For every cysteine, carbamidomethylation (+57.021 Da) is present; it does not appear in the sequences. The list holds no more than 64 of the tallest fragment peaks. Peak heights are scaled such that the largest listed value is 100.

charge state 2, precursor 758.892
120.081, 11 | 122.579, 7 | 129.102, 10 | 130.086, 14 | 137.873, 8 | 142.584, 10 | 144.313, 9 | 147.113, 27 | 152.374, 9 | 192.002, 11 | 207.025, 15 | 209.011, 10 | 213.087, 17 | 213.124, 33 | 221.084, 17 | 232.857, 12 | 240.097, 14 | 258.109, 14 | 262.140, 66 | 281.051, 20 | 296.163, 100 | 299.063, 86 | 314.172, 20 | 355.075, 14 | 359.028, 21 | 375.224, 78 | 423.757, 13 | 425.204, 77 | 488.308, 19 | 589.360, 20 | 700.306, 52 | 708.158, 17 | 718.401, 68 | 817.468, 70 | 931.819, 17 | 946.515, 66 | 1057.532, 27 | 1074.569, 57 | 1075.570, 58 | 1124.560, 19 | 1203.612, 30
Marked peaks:
  296.163 b3-H2O
  375.224 y3
  425.204 b4-H2O
  817.468 y7
  718.401 y6
  262.140 y2
  946.515 y8
  1075.570 y9 iso1
  1074.569 y9
  213.124 b2
  1203.612 y10
  147.113 y1
  589.360 y5
  314.172 b3
  488.308 y4
  258.109 internal EQ
  130.086 y1-NH3
  240.097 internal EQ-H2O
  129.102 y1-H2O
Best match: (ac)-GLTEQEVETILDK
Assignment confidence: 99%
PTMs: acetylation on the N-terminus
Monoisotopic mass: 1515.7668 Da
Share of listed intensity explained: 67%
Bond coverage: 11 of 12
Species: Homo sapiens
Stretches of unproven order: G1-L2

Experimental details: The sample material stems from Homo sapiens. Proteins were digested with trypsin. MS2 fragmentation method: HCD.